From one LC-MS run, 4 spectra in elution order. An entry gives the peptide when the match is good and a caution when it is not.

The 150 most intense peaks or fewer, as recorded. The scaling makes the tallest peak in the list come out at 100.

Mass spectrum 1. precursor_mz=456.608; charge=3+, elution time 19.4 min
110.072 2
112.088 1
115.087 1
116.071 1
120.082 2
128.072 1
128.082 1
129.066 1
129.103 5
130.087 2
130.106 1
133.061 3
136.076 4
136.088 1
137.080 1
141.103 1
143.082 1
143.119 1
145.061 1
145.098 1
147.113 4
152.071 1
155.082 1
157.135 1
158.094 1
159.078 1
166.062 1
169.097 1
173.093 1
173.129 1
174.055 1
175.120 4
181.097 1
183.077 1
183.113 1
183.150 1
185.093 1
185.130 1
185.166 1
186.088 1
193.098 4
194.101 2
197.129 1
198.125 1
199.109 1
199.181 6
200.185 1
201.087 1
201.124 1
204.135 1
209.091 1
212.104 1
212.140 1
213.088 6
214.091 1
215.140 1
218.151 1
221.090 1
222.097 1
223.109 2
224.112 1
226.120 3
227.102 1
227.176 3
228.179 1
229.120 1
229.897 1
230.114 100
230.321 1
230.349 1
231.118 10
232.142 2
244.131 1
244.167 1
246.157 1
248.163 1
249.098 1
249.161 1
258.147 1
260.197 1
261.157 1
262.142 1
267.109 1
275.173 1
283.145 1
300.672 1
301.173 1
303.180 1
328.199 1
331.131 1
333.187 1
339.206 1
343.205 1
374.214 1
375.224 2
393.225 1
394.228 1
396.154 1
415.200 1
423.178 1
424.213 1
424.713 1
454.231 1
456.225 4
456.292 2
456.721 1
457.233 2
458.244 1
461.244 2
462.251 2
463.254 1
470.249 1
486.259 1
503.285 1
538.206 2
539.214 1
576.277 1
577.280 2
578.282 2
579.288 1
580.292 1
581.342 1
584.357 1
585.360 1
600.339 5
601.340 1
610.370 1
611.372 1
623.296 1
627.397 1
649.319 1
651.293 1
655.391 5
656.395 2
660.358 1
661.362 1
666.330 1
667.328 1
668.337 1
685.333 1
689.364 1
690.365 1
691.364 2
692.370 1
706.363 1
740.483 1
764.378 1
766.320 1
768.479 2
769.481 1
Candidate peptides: {"K[Carbamidomethyl]RIEAIPQIDK": "long shot, 25%", "KRIE[Carbamidomethyl]AIPQIDK": "long shot, 10%"}
Fragment matches (best match): {"147.113": "y1", "262.142": "y2", "375.224": "y3", "503.285": "y4", "600.339": "y5", "300.672": "y5++", "584.357": "b4", "655.391": "b5", "328.199": "b5++", "768.479": "b6", "129.103": "y1-H2O", "130.087": "y1-NH3", "244.131": "y2-H2O", "486.259": "y4-NH3", "627.397": "a5", "740.483": "a6", "112.088": "imm R-NH3", "130.106": "y1-H2O isotope", "301.173": "y5++ isotope", "585.360": "b4 isotope", "601.340": "y5 isotope", "656.395": "b5 isotope", "769.481": "b6 isotope"}

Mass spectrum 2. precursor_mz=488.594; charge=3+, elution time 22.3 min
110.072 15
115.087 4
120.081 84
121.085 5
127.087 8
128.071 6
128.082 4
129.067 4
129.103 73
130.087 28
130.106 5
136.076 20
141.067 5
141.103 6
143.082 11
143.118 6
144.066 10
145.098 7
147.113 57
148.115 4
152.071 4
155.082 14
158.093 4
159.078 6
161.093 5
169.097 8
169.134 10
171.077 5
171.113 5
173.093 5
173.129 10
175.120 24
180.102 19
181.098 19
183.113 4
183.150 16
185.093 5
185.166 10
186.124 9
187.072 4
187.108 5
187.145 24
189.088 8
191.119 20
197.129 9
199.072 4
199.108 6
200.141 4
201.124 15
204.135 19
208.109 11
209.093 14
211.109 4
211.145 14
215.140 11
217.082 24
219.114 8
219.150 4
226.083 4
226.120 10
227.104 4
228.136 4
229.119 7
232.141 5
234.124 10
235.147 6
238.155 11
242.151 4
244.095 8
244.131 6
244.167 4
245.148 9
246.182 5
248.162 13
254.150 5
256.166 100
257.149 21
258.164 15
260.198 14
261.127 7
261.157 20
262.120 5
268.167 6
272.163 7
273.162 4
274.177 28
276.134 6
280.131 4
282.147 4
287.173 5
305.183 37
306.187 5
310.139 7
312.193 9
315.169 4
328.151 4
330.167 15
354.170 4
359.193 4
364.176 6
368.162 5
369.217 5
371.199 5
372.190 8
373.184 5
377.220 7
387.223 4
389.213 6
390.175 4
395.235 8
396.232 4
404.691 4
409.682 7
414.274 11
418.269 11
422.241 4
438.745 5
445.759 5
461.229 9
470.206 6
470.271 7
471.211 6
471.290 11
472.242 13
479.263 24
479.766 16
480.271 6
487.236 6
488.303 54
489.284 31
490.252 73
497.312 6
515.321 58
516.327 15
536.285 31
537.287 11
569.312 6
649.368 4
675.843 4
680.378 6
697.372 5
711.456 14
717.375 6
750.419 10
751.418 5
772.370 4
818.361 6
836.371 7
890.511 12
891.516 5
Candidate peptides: {"IM[Oxidation]EK[Carbamidomethyl]C[Carbamidomethyl]TLPLTGK": "toss-up, 45%", "IM[Oxidation]E[Carbamidomethyl]KC[Carbamidomethyl]TLPLTGK": "long shot, 15%", "[Carbamidomethyl]-IM[Oxidation]EKC[Carbamidomethyl]TLPLTGK": "long shot, 10%"}
Fragment matches (best match): {"147.113": "y1", "204.135": "y2", "305.183": "y3", "418.269": "y4", "515.321": "y5", "258.164": "y5++", "675.843": "y11++", "261.127": "b2", "390.175": "b3", "368.162": "b5++", "836.371": "b6", "129.103": "y1-H2O", "130.087": "y1-NH3", "186.124": "y2-H2O", "187.108": "y2-NH3", "287.173": "y3-H2O", "201.124": "y4-NH3++", "497.312": "y5-H2O", "197.129": "b2-CH4SO", "772.370": "b6-CH4SO", "818.361": "b6-H2O", "409.682": "b6-H2O++", "130.106": "y1-H2O isotope", "148.115": "y1 isotope", "306.187": "y3 isotope", "516.327": "y5 isotope"}

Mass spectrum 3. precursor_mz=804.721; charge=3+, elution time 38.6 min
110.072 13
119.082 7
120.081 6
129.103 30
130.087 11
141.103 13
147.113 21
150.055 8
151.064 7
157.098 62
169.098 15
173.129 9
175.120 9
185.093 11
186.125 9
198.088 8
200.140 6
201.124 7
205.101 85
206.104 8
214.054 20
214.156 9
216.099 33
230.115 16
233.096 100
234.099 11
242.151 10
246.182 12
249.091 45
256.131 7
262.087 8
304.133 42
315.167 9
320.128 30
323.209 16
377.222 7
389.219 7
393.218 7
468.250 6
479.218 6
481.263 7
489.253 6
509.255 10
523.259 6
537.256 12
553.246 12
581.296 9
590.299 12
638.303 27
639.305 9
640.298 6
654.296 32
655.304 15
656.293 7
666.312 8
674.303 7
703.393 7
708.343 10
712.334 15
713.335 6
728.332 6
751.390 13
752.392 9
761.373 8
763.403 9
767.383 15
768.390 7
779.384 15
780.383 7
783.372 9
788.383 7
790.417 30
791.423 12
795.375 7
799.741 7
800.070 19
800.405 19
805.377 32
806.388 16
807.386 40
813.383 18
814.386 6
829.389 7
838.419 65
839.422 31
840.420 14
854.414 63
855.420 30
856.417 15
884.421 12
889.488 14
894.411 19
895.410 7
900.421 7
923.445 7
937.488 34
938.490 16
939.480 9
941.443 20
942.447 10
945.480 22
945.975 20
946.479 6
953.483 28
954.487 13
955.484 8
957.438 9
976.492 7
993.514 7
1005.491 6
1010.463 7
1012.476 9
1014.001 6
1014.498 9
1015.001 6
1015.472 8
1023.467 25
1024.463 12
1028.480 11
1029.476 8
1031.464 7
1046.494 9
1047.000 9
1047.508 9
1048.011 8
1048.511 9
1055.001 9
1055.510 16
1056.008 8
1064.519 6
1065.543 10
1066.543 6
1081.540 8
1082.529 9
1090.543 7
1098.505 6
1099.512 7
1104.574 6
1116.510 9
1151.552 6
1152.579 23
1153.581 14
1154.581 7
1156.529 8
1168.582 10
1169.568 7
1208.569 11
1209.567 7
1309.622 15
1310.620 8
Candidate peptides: {"TMAPPKEEM[Oxidation]TQSQVSITC[Carbamidomethyl]MVK": "likely, 80%", "TMAPPKEEMTQSQVSITC[Carbamidomethyl]M[Oxidation]VK": "long shot, 10%"}
Fragment matches (best match): {"147.113": "y1", "246.182": "y2", "377.222": "y3", "537.256": "y4", "638.303": "y5", "751.390": "y6", "838.419": "y7", "937.488": "y8", "1065.543": "y9", "1152.579": "y10", "829.389": "y14++", "1055.001": "y18++", "233.096": "b2", "304.133": "b3", "884.421": "b8", "1031.464": "b9", "674.303": "b12++", "129.103": "y1-H2O", "130.087": "y1-NH3", "1046.494": "y18-NH3++", "205.101": "a2", "315.167": "internal SQV", "323.209": "internal PPK", "581.296": "internal PPKEE", "728.332": "internal PPKEEM[Oxidation]", "206.104": "a2 isotope", "234.099": "b2 isotope", "639.305": "y5 isotope", "752.392": "y6 isotope", "839.422": "y7 isotope", "840.420": "y7 2nd isotope", "938.490": "y8 isotope", "1047.000": "y18-NH3++ isotope", "1047.508": "y18-NH3++ 2nd isotope", "1048.011": "y18-NH3++ 3rd isotope", "1055.510": "y18++ isotope", "1056.008": "y18++ 2nd isotope", "1066.543": "y9 isotope", "1153.581": "y10 isotope", "1154.581": "y10 2nd isotope"}

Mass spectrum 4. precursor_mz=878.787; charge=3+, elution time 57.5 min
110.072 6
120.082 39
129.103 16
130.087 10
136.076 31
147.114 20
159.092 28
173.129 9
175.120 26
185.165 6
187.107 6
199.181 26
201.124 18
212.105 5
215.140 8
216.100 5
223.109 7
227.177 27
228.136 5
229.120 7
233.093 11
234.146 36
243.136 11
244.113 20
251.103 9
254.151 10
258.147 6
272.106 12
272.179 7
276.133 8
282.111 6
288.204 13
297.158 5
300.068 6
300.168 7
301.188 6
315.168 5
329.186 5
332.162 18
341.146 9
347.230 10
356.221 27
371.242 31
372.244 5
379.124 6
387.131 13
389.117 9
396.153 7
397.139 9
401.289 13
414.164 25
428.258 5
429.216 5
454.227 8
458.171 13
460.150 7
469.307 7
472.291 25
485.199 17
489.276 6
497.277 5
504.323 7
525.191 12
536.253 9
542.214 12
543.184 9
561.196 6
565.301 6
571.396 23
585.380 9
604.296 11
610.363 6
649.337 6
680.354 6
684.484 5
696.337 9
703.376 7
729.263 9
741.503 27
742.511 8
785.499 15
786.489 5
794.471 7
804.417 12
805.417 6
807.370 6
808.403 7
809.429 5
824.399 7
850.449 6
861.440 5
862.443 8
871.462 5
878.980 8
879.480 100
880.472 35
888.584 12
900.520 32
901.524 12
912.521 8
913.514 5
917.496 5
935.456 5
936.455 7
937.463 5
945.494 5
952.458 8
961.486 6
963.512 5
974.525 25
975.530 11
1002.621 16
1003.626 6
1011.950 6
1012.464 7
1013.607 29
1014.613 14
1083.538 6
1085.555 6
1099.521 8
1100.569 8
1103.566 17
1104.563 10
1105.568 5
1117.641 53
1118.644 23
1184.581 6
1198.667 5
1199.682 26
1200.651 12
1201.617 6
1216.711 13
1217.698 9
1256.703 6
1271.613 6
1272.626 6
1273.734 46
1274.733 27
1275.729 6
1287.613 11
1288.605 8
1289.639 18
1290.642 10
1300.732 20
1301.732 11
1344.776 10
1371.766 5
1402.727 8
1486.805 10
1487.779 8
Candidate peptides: {"YSVWIGGSILASLSTFQQMW[Dioxidation]ISK": "very likely, 85%"}
Fragment matches: {"147.114": "y1", "234.146": "y2", "347.230": "y3", "565.301": "y4", "696.337": "y5", "824.399": "y6", "952.458": "y7", "1099.521": "y8", "1287.613": "y10", "251.103": "b2", "536.253": "b4", "649.337": "b5", "129.103": "y1-H2O", "130.087": "y1-NH3", "807.370": "y6-NH3", "233.093": "b2-H2O", "332.162": "b3-H2O", "945.494": "b9-H2O", "223.109": "a2", "228.136": "internal IGG", "258.147": "internal GSI", "315.168": "internal IGGS", "120.082": "imm F", "136.076": "imm Y", "159.092": "imm W", "1288.605": "y10 isotope"}

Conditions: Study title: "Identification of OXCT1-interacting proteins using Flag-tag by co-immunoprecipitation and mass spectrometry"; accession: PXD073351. The sample is from Homo sapiens. Sample conditions: strain: Huh7; material: cells; extract: Flag immunoprecipitate, in-gel trypsin digest. The digest was prepared with trypsin. Peptides were fragmented with HCD and the spectra were recorded on Q Exactive HF-X.